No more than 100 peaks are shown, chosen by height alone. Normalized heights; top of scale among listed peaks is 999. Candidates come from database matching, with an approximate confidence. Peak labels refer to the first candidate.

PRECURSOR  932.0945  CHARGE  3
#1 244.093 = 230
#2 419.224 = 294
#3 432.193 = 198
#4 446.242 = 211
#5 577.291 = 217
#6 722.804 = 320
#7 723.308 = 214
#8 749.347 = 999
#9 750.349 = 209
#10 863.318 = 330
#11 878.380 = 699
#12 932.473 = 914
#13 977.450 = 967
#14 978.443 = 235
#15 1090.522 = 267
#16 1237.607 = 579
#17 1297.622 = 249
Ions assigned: 244.09 -> int. NE; 419.22 -> y5; 577.29 -> y7; 749.35 -> y9; 750.35 -> y9 iso1; 863.32 -> b8; 878.38 -> y10; 977.45 -> y11; 1090.52 -> y12; 1237.61 -> y13
Peptide call: LADC(cam)SSNDPIQNELFIVEGDSAGGSAK
Reliability: 0.90
Precursor error: -5.2 ppm
Share of listed intensity explained: 67%
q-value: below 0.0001
Species: Streptococcus mutans
Measured neutral mass: 2793.262 Da
Residues the ladder does not order: L1-D8, P9-L14, G19-D20, S21-A22, G23-K27

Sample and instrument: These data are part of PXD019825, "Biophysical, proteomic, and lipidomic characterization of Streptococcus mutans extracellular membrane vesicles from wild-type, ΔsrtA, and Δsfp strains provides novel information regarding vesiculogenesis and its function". Source organism: Streptococcus mutans serotype C. Sample conditions: material: cytoplasmic membrane; medium: Terleckyj defined medium; genotype: sfp deletion. The proteins had been digested by trypsin. Note that the instrument was Q Exactive HF.